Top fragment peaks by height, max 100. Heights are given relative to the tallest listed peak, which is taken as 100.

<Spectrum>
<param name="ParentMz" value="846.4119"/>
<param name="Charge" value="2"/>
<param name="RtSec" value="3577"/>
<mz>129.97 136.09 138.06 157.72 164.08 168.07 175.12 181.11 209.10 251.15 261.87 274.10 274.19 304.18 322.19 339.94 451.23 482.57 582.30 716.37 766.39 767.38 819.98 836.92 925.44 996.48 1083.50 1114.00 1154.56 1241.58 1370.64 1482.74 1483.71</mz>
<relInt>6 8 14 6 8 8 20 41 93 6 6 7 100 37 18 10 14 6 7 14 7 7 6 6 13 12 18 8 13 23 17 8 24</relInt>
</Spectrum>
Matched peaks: y1 +R at 175.12 | y2 +V at 274.19 | y9 at 925.44 | y10 +A at 996.48 | y11 +S at 1083.50 | y12 +A at 1154.56 | y13 +S at 1241.58 | y14 +Q(deam) at 1370.64 | y15 +L at 1483.71 | b2 +HA at 209.10 | b3 +L at 322.19 | b4 +Q(deam) at 451.23 | b8 at 767.38 | b3-H2O at 304.18 | a2 at 181.11
Assignment: HALQ(deam)SASAGSGSFTDVR - 99%
Chemical formula: C70H110N22O27
Explained intensity: 76%
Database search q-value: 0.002
Protein match: Fibronectin (Fn1, P11276)
Location: 274-290
Taxon: Mus musculus
Precursor neutral mass: 1690.809 Da

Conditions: Sampled organism(s): Mus musculus. Sample conditions: strain: AML12; material: extracellular vesicles from hepatocyte conditioned medium; genotype: wild type; medium: serum-free medium; time: 48 h conditioning; extract: ultracentrifugation EV pellet. Peptides were generated by digestion with trypsin. Spectrometer: Q Exactive.